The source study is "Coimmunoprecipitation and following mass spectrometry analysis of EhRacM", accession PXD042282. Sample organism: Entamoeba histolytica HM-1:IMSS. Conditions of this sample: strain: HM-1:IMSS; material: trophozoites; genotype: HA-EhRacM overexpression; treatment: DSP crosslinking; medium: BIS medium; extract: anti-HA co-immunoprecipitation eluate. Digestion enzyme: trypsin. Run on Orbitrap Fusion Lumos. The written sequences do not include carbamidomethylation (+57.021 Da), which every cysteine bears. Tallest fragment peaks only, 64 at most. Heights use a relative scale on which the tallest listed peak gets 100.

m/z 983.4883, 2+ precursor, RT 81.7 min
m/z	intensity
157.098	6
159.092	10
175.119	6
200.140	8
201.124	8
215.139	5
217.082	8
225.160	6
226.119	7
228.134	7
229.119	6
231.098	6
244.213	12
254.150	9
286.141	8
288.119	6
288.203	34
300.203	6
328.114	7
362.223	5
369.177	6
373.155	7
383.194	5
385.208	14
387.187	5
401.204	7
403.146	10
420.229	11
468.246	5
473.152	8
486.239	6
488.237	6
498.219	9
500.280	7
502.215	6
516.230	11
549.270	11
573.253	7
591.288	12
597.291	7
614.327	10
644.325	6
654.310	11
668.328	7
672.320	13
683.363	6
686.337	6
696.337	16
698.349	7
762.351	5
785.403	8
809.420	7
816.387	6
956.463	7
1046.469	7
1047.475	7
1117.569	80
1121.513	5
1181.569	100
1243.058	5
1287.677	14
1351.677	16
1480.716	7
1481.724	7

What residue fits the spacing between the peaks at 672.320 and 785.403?
The gap equals 113.083 and corresponds to leucine or isoleucine (L/I), which has a residue mass of 113.084.

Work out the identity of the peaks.
ion	m/z
y9	1181.569
y9-CH4SO	1117.569
y11	1351.677
y5	696.337
y11-CH4SO	1287.677
b4	385.208
b7	672.320
y9(2+)	591.288
y3	420.229
y4	549.270
b7-H2O	654.310
DTEG internal	403.146
b8	785.403
GID internal	286.141
b6-H2O	597.291
y12 M+1	1481.724
PQM[Oxidation] internal	373.155
y6	809.420
y12	1480.716
TEGL internal	401.204
y7	956.463
b2	157.098
LPQM[Oxidation] internal	486.239
TEG internal	288.119
a7	644.325
PQM[Oxidation]IFE internal	762.351
b5-H2O	468.246
GIDT internal	387.187

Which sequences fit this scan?
VGIDTEGLPQM[Oxidation]IFECIK, 0.99

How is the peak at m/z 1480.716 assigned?
m/z 1480.716: y12, the last 12 residues (EGLPQMIFECIK), charge 1+.

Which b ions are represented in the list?
b2, b4, b7 and b8.

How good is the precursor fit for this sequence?
The theoretical m/z is 983.4866, which gives an error of +1.7 ppm.